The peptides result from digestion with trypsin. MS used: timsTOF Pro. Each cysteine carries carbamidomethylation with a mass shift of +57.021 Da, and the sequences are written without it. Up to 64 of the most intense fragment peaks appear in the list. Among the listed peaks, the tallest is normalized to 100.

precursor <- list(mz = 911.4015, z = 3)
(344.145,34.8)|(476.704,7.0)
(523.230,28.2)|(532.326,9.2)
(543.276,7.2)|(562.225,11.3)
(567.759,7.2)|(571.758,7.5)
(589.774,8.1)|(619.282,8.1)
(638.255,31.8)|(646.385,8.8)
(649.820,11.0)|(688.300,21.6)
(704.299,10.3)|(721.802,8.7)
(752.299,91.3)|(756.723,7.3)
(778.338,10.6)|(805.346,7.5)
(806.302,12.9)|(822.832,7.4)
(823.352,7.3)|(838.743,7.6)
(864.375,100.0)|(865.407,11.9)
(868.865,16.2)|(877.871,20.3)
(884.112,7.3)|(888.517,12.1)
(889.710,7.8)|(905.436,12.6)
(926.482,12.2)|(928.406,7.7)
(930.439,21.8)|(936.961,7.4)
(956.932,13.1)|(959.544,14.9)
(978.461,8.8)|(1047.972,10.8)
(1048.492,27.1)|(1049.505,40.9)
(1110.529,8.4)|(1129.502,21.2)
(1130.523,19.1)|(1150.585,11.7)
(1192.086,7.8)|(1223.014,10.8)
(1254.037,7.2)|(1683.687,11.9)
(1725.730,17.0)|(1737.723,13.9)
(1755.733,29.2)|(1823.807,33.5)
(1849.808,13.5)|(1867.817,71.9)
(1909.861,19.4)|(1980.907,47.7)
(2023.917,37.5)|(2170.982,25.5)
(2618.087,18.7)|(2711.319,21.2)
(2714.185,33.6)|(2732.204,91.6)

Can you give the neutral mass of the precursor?
A neutral mass of 2731.183 Da follows from (m/z − 1.00728) × 3.

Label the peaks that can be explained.
523.230 [y5], 638.255 [y6 +D], 752.299 [y7 +N], 978.461 [y9 +LL], 1049.505 [y10 +A], 589.774 [y11^2 +E], 778.338 [y14^2 +DDF], 1909.861 [y17 +PTR], 2023.917 [y18 +N], 2170.982 [y19 +F], 1129.502 [y20^2 +S], 1683.687 [b14], 1867.817 [b16 +AL], 1047.972 [b18^2 +LN], 688.300 [y7-64]

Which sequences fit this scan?
(ac)-ADDMSFNPTRDDFEALLNDSM(ox)GGR, probability 90%

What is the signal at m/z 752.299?
The ion y7 gives the peak at m/z 752.299; it corresponds to the last 7 residues (NDSMGGR), charge 1+.

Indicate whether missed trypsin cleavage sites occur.
Missed after R10; count 1.

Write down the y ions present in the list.
y5, y6, y7, y9, y10, y11, y14, y17, y18, y19 and y20.

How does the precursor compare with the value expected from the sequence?
The error is +12.3 ppm relative to the theoretical m/z of 911.3903.